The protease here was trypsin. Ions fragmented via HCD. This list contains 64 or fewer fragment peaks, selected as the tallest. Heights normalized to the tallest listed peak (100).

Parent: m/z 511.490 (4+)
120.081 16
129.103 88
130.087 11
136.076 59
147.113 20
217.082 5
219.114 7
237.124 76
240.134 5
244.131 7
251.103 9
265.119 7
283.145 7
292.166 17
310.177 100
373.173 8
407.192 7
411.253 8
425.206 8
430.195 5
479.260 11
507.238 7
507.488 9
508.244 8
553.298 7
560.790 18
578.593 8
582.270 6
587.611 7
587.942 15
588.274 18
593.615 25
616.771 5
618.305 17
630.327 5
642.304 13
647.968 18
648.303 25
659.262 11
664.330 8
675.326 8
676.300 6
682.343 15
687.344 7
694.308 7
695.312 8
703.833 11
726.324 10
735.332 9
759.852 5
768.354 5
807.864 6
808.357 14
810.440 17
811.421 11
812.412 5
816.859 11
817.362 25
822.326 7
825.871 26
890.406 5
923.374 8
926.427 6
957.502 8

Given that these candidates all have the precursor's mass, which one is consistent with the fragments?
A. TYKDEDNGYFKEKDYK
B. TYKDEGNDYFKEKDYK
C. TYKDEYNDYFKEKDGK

It's B: TYKDEGNDYFKEKDYK. Counting the matched b and y ions gives 18 for A, 22 for B and 8 for C.

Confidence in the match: very high
What each peak is: y1 +K = 147.113; y2 +Y = 310.177; y3 +D = 425.206; y4 +K = 553.298; y5 +E = 682.343; y6 +K = 810.440; y7 +F = 957.502; y7²⁺ = 479.260; y8²⁺ +Y = 560.790; y9²⁺ +D = 618.305; y10²⁺ +N = 675.326; y11²⁺ +G = 703.833; y12²⁺ +E = 768.354; y13²⁺ +D = 825.871; y14³⁺ +K = 593.615; y15³⁺ +Y = 647.968; b2 +TY = 265.119; b4 +KD = 508.244; b6 +EG = 694.308; b7 +N = 808.357; b8 +D = 923.374; b14³⁺ = 578.593; y1-H2O = 129.103; y1-NH3 = 130.087; y2-H2O = 292.166; y3-H2O = 407.192; y5-H2O = 664.330; y11-NH3²⁺ = 695.312; y12-NH3²⁺ = 759.852; y13-H2O²⁺ = 816.859; y13-NH3²⁺ = 817.362; b6-H2O = 676.300; a2 = 237.124; parent-NH3⁴⁺ = 507.238; int(KD) = 244.131; int(KDE) = 373.173; int(KDEG) = 430.195; imm(F) = 120.081; imm(Y) = 136.076; parent-NH3⁴⁺ 13C = 507.488; y15³⁺ 13C = 648.303